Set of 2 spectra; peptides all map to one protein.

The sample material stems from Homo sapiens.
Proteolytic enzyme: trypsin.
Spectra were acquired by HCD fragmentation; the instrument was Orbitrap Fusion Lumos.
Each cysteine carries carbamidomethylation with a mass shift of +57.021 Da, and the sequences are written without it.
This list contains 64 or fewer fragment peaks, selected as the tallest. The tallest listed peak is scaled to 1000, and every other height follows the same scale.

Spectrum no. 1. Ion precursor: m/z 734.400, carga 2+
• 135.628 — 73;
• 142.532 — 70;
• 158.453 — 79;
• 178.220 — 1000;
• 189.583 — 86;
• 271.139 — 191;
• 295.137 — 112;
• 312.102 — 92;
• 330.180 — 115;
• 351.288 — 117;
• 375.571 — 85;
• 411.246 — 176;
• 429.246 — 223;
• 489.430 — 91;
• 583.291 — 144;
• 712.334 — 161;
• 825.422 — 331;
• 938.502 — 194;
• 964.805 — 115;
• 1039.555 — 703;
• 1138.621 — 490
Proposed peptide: SK(+114.04)VTLLEGDHVR [0.99]
Matched peaks: {"b2": 330.180, "y3": 411.246, "b3": 429.246, "y5": 583.291, "y6": 712.334, "y7": 825.422, "y8": 938.502, "y9": 1039.555, "y10": 1138.621}

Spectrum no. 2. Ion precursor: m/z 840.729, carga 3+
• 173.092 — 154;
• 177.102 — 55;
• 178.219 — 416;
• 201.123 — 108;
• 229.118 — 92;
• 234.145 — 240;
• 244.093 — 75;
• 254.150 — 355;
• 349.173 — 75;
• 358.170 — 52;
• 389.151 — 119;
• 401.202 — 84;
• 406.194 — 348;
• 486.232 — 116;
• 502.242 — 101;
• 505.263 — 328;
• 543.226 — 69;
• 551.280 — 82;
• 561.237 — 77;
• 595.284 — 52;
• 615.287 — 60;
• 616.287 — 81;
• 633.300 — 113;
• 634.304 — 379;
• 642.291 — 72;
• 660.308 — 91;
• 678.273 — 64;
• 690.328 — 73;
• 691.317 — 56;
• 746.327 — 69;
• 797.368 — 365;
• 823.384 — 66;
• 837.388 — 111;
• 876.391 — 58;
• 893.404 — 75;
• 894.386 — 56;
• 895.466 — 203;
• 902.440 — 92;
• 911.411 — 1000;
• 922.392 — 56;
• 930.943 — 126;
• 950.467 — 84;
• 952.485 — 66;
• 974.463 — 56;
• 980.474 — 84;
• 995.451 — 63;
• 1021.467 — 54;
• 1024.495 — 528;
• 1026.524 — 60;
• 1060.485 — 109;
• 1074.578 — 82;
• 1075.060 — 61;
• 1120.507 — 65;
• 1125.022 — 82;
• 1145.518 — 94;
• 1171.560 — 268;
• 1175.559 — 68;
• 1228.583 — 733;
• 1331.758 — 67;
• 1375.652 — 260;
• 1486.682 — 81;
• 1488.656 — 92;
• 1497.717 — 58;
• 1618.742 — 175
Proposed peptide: ATVECVK(+114.04)DQFGFINYEVGDSK [0.99]
Matched peaks: {"b2": 173.092, "int. TV": 201.123, "int. VE": 229.118, "y2": 234.145, "int. DQ": 244.093, "b3-H2O": 254.150, "y3": 349.173, "int. K(+114.04)D": 358.170, "int. VEC": 389.151, "b4": 401.202, "y4": 406.194, "int. K(+114.04)DQ": 486.232, "int. CVK(+114.04)": 502.242, "y5": 505.263, "b5-H2O": 543.226, "b5": 561.237, "y6-H2O": 616.287, "int. K(+114.04)DQF": 633.300, "y6": 634.304, "b6-H2O": 642.291, "b6": 660.308, "y7": 797.368, "y8-H2O": 893.404, "y8-NH3": 894.386, "b7": 902.440, "y8": 911.411, "y15^2": 930.943, "y16^2": 980.474, "y9": 1024.495, "y17^2": 1060.485, "y18^2": 1125.022, "b9": 1145.518, "y10": 1171.560, "y11": 1228.583, "y12": 1375.652, "y13-NH3": 1486.682, "y14": 1618.742}

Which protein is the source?
Cold shock domain-containing protein E1 (CSDE1, O75534).

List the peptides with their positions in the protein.
SKVTLLEGDHVR (306-317), ATVECVKDQFGFINYEVGDSK (676-696).

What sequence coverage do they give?
Of 798 residues, they cover 33 (4%).